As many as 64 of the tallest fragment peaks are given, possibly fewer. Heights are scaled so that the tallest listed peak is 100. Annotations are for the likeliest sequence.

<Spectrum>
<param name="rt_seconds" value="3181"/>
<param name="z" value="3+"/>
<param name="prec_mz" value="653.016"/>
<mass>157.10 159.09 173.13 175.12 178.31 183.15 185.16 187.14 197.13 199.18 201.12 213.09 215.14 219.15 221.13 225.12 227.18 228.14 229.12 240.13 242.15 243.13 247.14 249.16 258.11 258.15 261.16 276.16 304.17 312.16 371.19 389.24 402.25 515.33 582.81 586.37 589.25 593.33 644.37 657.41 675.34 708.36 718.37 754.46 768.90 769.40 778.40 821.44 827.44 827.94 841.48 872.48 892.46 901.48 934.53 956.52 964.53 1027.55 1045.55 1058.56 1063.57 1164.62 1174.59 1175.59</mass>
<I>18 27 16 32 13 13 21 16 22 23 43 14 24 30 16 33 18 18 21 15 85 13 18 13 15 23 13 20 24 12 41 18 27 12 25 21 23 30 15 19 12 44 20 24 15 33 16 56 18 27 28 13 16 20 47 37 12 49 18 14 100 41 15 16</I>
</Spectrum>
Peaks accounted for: 242.15 ALG internal; 1027.55 y11+; 1164.62 y12+; 956.52 y10+; 769.40 b15-H2O++; 175.12 y1+; 841.48 y9+; 402.25 y4+; 827.94 y16++ M+1; 582.81 y12++; 754.46 y8+; 304.17 b3+; 586.37 y6+; 657.41 y7+; 228.14 LGG internal; 827.44 y16++; 157.10 b2+; 778.40 b15++; 892.46 y17-NH3++; 768.90 y15-H2O++; 240.13 PAA internal; 515.33 y5+
Best candidate: GVFVQYVHAN(deam)SPAALGGLR
Confidence: near certain
Other possibilities: none
Molecular formula: C89H137N25O25 | Calculated monoisotopic mass: 1956.0217 Da | Measured neutral mass: 1956.026 Da | Order not fixed by the main ion series: G1-V2, V4-V7, G16-L18

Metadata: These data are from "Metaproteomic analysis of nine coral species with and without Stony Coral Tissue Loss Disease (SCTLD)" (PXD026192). Sample conditions: organism: Pseudodiploria clivosa; material: coral nubbin (tissue with skeleton). Proteins were cut into peptides with trypsin. Spectra were acquired on Orbitrap Fusion Lumos.